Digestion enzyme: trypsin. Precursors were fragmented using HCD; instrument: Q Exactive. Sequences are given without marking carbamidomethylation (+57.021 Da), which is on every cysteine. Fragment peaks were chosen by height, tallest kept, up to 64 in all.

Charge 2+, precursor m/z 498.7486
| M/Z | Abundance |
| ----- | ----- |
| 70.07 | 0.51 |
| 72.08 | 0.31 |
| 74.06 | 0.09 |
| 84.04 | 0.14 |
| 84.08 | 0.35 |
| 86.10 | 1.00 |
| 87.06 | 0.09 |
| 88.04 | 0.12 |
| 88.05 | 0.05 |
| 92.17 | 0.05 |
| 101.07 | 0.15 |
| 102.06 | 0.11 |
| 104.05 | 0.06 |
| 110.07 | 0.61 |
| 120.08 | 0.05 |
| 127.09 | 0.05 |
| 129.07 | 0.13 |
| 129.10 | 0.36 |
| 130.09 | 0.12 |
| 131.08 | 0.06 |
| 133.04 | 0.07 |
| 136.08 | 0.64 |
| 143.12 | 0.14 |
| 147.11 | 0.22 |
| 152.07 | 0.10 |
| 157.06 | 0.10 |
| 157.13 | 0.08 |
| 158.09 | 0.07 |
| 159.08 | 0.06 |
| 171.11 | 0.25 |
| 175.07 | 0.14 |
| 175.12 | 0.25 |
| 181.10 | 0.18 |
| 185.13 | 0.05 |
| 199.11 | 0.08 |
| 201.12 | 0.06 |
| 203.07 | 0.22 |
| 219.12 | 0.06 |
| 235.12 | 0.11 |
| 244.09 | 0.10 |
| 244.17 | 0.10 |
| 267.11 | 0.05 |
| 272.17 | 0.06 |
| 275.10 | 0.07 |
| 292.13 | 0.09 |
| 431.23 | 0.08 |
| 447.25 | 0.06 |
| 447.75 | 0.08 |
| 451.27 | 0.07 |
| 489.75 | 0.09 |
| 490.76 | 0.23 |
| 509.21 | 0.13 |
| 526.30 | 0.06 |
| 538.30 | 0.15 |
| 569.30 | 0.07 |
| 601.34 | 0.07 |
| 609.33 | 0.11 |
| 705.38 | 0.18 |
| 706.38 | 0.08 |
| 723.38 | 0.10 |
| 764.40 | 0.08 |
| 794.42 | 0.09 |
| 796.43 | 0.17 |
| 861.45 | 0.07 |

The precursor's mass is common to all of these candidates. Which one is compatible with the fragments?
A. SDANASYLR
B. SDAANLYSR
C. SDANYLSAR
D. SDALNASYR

Answer: A

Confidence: 90%
Interpreted peaks:
| m/z | ion |
|---|---|
| 86.10 | immonium L/I |
| 136.08 | immonium Y |
| 175.12 | y1 |
| 203.07 | b2 |
| 538.30 | y4 |
| 175.07 | a2 |
| 88.04 | immonium D |
| 609.33 | y5 |
| 723.38 | y6 |
| 794.42 | y7 |
| 87.06 | immonium N |
| 158.09 | y1-NH3 |
| 451.27 | y3 |